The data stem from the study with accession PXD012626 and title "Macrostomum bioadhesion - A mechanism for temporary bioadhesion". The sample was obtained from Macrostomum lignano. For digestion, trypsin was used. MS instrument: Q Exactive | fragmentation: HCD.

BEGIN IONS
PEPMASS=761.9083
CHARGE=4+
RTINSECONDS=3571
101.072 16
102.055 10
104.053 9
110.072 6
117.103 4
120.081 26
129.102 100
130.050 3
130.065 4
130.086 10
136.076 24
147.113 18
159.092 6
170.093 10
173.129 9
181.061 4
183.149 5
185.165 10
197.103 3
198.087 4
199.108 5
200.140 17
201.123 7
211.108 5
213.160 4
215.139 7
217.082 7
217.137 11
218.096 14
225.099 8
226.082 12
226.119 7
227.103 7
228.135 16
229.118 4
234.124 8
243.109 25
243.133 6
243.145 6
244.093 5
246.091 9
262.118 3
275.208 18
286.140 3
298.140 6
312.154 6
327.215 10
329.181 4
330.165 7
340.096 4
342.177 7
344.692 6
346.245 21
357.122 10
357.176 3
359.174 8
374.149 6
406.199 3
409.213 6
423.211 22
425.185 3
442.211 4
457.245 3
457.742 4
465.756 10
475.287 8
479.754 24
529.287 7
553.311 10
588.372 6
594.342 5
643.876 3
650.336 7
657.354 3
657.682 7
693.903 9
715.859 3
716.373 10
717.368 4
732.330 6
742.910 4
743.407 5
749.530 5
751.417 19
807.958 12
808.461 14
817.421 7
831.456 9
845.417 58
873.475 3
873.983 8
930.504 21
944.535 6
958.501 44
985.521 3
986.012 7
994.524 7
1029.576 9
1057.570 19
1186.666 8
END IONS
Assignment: IGRPEYELVQNMIDTVNKLNELEAKK
Match confidence: 99%
Modifications: none
Precursor error: +0.9 ppm
Share of listed intensity explained: 78%
Measured neutral mass: 3043.604 Da
Order taken from the database: I1-R3, P4-E5, T15-K18, N20-E21
Fragment assignments: y1 (147.113) | y2 (275.208) | y3 (346.245) | y4 (475.287) | y5 (588.372) | y7 (831.456) | y8 (944.535) | y12 2+ (693.903) | y13 2+ (751.417) | y14 2+ (807.958) | y15 2+ (873.475) | y16 2+ (930.504) | y17 2+ (994.524) | b3 (327.215) | b5 (553.311) | b6 (716.373) | b7 (845.417) | b7 2+ (423.211) | b8 (958.501) | b8 2+ (479.754) | b9 (1057.570) | b9 2+ (529.287) | b11 2+ (650.336) | b12 2+ (715.859) | y1-H2O (129.102) | y1-NH3 (130.086) | y13-NH3 2+ (742.910) | y17-H2O 2+ (985.521) | y17-NH3 2+ (986.012) | a7 (817.421) | a9 (1029.576) | internal TV-CO (173.129) | internal LV-CO (185.165) | internal PE-CO (199.108) | internal AK (200.140) | internal TV (201.123) | internal LV (213.160) | internal EL-CO (215.139) | internal DT (217.082) | internal NM-CO (218.096) | internal NE-H2O (226.082) | internal PE (227.103) | internal VQ (228.135) | internal ID (229.118) | internal QN (243.109) | internal EL (243.133) | internal NK (243.145) | internal NE (244.093) | internal NM (246.091) | internal IDT-H2O (312.154) | internal EAK (329.181) | internal IDT (330.165) | internal VQN (342.177) | internal LNE (357.176) | internal NMI (359.174) | internal QNM (374.149) | internal YEL (406.199) | imm Q (101.072) | imm E (102.055) | imm M (104.053) | imm Y (136.076) | y13-NH3 2+ 13C (743.407) | y14 2+ 13C (808.461)